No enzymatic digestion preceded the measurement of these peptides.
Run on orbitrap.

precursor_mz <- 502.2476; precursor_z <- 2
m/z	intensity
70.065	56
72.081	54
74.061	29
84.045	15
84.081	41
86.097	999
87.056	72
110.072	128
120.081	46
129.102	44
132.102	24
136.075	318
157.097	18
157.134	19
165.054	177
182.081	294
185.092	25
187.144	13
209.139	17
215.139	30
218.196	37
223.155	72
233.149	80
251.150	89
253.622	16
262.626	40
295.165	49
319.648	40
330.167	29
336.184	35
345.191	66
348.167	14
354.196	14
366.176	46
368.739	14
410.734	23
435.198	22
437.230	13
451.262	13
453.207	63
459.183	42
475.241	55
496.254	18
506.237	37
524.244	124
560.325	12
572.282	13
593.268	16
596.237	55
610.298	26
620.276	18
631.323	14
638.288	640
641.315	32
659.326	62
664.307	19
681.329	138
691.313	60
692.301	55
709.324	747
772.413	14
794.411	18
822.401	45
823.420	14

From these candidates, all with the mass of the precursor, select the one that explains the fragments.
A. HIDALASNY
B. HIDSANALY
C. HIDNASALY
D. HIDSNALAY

Pick B, HIDSANALY. How many b and y ions match? 4 for A, 11 for B, 8 for C and 7 for D.

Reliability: 99%
Peak annotations: 86.097 imm(L/I); 87.056 imm(N); 110.072 imm(H); 136.075 imm(Y); 182.081 y1; 223.155 a2; 251.150 b2; 253.622 b5-18^2; 262.626 b5^2; 295.165 y2; 319.648 b6^2; 348.167 b3-18; 366.176 b3; 435.198 b4-18; 453.207 b4; 496.254 a5; 506.237 b5-18; 524.244 b5; 620.276 b6-18; 638.288 b6; 681.329 a7; 691.313 b7-18; 692.301 b7-17; 709.324 b7; 794.411 a8; 822.401 b8